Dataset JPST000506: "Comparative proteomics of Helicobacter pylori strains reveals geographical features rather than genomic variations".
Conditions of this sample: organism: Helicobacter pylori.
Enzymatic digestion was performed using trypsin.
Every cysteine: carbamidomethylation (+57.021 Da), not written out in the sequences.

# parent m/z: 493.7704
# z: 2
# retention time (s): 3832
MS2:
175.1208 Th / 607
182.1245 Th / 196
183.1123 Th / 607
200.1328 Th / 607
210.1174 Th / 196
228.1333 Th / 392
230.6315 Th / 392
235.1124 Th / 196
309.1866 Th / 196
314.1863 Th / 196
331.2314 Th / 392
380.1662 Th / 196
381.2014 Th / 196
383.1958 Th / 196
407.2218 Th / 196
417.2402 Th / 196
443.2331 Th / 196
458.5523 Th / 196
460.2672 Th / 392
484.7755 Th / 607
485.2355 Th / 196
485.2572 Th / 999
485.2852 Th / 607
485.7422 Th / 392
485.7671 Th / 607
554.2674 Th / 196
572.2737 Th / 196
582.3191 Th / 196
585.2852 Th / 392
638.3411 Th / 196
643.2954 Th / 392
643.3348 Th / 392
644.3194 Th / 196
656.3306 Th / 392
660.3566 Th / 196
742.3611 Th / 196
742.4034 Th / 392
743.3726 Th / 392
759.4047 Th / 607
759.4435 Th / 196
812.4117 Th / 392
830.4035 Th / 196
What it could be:
  QVVAEERR (prob. 98%)
Molecular formula: C40H71N15O14 | Calculated monoisotopic mass: 985.5305 Da | Mass error: -4.3 ppm | Intensity explained: 63% | Precursor neutral mass: 985.526 Da | Residues whose order the peaks leave open: Q1-V2, A4-E5
Ion assignments:
| m/z | ion |
|---|---|
| 175.12 | y1+ +R |
| 331.23 | y2+ +R |
| 460.27 | y3+ +E |
| 660.36 | y5+ +AE |
| 759.40 | y6+ +V |
| 228.13 | b2+ +QV |
| 656.33 | b6+ |
| 812.41 | b7+ +R |
| 314.19 | y2-NH3+ |
| 443.23 | y3-NH3+ |
| 572.27 | y4-NH3+ |
| 643.33 | y5-NH3+ |
| 742.40 | y6-NH3+ |
| 210.12 | b2-H2O+ |
| 309.19 | b3-H2O+ |
| 381.20 | b4-NH3+ |
| 638.34 | b6-H2O+ |
| 200.13 | a2+ |
| 484.78 | precursor-H2O++ |
| 485.26 | precursor-NH3++ |
| 485.29 | precursor-H2O++ M+1 |
| 485.77 | precursor-NH3++ M+1 |